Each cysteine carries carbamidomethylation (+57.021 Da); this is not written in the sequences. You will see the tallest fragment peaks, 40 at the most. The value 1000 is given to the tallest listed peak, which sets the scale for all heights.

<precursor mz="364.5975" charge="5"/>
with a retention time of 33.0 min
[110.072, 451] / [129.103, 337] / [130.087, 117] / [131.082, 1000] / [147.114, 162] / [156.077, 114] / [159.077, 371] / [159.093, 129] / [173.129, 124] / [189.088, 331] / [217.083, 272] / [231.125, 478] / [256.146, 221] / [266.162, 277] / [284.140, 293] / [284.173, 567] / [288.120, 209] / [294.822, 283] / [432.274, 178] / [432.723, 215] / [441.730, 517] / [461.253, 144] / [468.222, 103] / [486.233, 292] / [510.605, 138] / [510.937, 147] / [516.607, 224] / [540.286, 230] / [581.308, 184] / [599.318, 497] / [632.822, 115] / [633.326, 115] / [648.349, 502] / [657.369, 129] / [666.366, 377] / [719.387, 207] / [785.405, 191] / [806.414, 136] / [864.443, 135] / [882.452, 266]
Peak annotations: [(110.072, "imm H"), (129.103, "y1-H2O+"), (130.087, "y1-NH3+"), (131.082, "int(SA-CO)"), (147.114, "y1+"), (159.077, "int(SA)"), (159.093, "imm W"), (173.129, "a2+"), (189.088, "int(SE-CO)"), (217.083, "int(SE)"), (256.146, "int(PW-CO)"), (266.162, "y2-H2O+"), (284.140, "int(PW)"), (284.173, "y2+"), (288.120, "int(ASE)"), (294.822, "y7+++"), (432.723, "y7-H2O++"), (441.730, "y7++"), (468.222, "y4-H2O+"), (486.233, "y4+"), (516.607, "y13+++"), (540.286, "y14+++"), (581.308, "y5-H2O+"), (599.318, "y5+"), (657.369, "y11-H2O++"), (666.366, "y11++"), (785.405, "y6+"), (864.443, "y7-H2O+"), (882.452, "y7+")]
Candidates:
  ISASEALKHPWLSDHK, probability 99%
Modified residues: none; Monoisotopic mass: 1817.9424 Da; Share of listed intensity explained: 79%; Backbone bonds with an ion: 9 of 15; Organism: Homo sapiens; Neutral mass: 1817.951 Da

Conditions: Source species: Homo sapiens. Protein digestion was performed with trypsin. How were the ions fragmented? By HCD.